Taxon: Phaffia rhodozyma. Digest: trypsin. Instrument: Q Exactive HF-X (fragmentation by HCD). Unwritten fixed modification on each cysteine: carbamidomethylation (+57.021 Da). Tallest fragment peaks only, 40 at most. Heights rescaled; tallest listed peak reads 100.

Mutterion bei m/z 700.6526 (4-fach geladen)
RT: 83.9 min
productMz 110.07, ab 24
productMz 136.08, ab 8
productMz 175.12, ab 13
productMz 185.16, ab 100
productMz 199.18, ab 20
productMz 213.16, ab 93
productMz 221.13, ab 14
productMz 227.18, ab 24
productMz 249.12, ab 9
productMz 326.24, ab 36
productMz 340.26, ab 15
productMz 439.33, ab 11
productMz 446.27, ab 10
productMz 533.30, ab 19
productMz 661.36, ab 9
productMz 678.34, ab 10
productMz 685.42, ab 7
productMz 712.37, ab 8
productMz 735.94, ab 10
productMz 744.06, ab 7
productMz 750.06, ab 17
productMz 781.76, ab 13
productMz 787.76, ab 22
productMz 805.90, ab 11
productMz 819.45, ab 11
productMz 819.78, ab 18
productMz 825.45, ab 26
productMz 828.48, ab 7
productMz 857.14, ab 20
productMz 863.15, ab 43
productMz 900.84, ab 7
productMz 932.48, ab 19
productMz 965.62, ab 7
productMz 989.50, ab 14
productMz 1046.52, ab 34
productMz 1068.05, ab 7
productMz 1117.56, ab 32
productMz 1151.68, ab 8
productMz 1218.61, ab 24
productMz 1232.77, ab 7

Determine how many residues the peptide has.
Residues: 28.

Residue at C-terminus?
It is arginine (R).

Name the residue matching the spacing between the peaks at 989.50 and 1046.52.
A gap of 57.02 fits glycine (G), residue mass 57.02.

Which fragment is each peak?
ion	m/z
immonium H	110.07
y1	175.12
a2	185.16
internal LL-28	199.18
b2	213.16
internal LL	227.18
b3	326.24
internal LLL	340.26
b4	439.33
y4	446.27
y5	533.30
y6	661.36
y14^2	678.34
y22^3	712.37
y23^3	750.06
y24^3	787.76
y17^2	805.90
y25^3	825.45
y26^3	863.15
y27^3	900.84
y9	932.48
y10	989.50
y11	1046.52
y22^2	1068.05
y12	1117.56
y13	1218.61

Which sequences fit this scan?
{"VLLLLLTGRPIPSAHTAGGPSSQSSAIR": 0.99}

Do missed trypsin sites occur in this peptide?
The peptide contains none.

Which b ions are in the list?
b2, b3 and b4.

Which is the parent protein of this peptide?
Nucleolar protein 9 (A0A0F7SMQ6), residues 263 to 290.

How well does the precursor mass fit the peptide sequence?
m/z calculated: 700.6514. Resulting error: +1.7 ppm.